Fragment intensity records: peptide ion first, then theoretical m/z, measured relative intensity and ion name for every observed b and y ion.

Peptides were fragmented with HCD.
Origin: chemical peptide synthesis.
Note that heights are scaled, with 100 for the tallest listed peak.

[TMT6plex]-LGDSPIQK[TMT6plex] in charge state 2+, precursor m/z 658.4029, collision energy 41
```text
515.30:100 = b3
376.28:39 = y1
801.50:37 = y5
504.33:35 = y2
714.47:32 = y4
602.33:26 = b4
343.25:23 = b1
973.55:16 = y7
812.47:12 = b6
400.28:10 = b2
940.53:10 = b7
699.39:6 = b5
617.42:5 = y3
916.53:3 = y6
```

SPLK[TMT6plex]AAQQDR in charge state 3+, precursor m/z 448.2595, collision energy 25
```text
328.22:100 = b4++
523.30:100 = y7++
688.34:93 = y6
546.26:74 = y4
617.30:65 = y5
579.84:61 = y8++
363.74:37 = b5++
185.09:28 = b2
399.26:25 = b6++
298.18:16 = b3
175.12:15 = y1
418.20:14 = y3
628.37:9 = y9++
290.15:3 = y2
463.29:3 = b7++
584.83:3 = b9++
655.43:3 = b4
273.64:2 = y4++
797.51:2 = b6
344.67:1 = y6++
726.47:1 = b5
```

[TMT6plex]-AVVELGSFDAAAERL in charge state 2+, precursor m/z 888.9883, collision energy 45
```text
301.21:100 = b1
400.28:66 = b2
628.39:48 = b4
630.36:35 = y6
499.34:31 = b3
288.20:17 = y2
798.49:11 = b6
741.47:10 = b5
1036.51:7 = y10
885.52:6 = b7
1147.62:5 = b9
1149.59:4 = y11
488.28:3 = y4
559.32:3 = y5
1377.70:2 = y13
132.10:1 = y1
745.38:1 = y7
1278.63:1 = y12
1476.77:1 = y14
```

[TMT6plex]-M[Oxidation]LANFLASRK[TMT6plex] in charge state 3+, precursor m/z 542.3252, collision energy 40
```text
568.34:100 = y8++
376.28:96 = y1
624.88:75 = y9++
675.37:41 = b4
690.45:24 = y4
532.82:22 = y7++
1064.64:22 = y7
803.53:20 = y5
490.29:18 = b2
822.44:18 = b5
1135.68:18 = y8
377.21:16 = b1
266.69:14 = y2++
950.60:14 = y6
561.33:12 = b3
310.21:10 = y3++
345.73:10 = y4++
475.80:10 = y6++
402.27:8 = y5++
619.41:8 = y3
```

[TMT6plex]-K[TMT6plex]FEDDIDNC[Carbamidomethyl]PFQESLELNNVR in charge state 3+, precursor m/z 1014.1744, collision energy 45
```text
547.30:100 = b5++
175.12:48 = y1
489.79:40 = b4++
615.36:31 = y5
661.36:29 = b7++
1093.59:28 = b5
587.43:27 = b1
944.52:24 = y8
978.57:17 = b4
744.40:14 = y6
1073.56:13 = y9
274.19:12 = y2
718.38:10 = b8++
294.22:9 = b1++
388.23:9 = y3
502.27:9 = y4
857.48:9 = y7
863.54:7 = b3
1201.62:7 = y10
603.84:6 = b6++
1321.70:6 = b7
1445.74:6 = y12
734.50:5 = b2
1348.69:5 = y11
367.75:4 = b2++
920.45:3 = b11++
1435.75:3 = b8
1206.68:2 = b6
798.39:1 = b9++
```

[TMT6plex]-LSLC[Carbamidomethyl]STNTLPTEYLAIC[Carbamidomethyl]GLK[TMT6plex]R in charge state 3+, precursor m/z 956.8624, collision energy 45
```text
430.29:100 = b2
543.37:87 = b3
703.40:72 = b4
343.25:60 = b1
1005.52:51 = b7
790.43:47 = b5
891.48:37 = b6
175.12:27 = y1
1046.63:27 = y7
1106.57:25 = b8
1649.92:21 = y12
862.51:18 = y5
1159.72:16 = y8
1322.78:16 = y9
975.60:14 = y6
702.48:12 = y4
1219.66:9 = b9
532.38:6 = y2
825.47:4 = y12++
1451.82:4 = y10
1552.87:4 = y11
523.82:3 = y7++
645.46:3 = y3
661.89:3 = y9++
351.74:2 = y4++
431.76:2 = y5++
488.30:2 = y6++
580.36:2 = y8++
776.94:2 = y11++
1763.01:2 = y13
```

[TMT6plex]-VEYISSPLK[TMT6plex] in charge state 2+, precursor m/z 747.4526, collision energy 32
```text
586.41:100 = y3
458.28:88 = b2
760.48:85 = y5
621.34:76 = b3
376.28:66 = y1
329.24:58 = b1
734.43:56 = b4
673.44:44 = y4
1165.67:41 = y8
821.46:39 = b5
908.49:38 = b6
1036.62:35 = y7
873.56:34 = y6
1118.63:16 = b8
489.36:5 = y2
1005.55:2 = b7
```

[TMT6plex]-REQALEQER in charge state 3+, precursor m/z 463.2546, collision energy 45
```text
175.12:100 = y1
515.31:36 = b2
561.26:30 = y4
432.22:25 = y3
357.71:21 = b4++
322.19:16 = b3++
414.25:16 = b5++
674.35:16 = y5
478.77:15 = b6++
193.64:14 = b1++
745.38:10 = y6
258.16:9 = b2++
714.41:8 = b4
304.16:7 = y2
643.37:7 = b3
542.80:4 = b7++
827.49:4 = b5
873.44:4 = y7
956.54:4 = b6
1002.49:4 = y8
```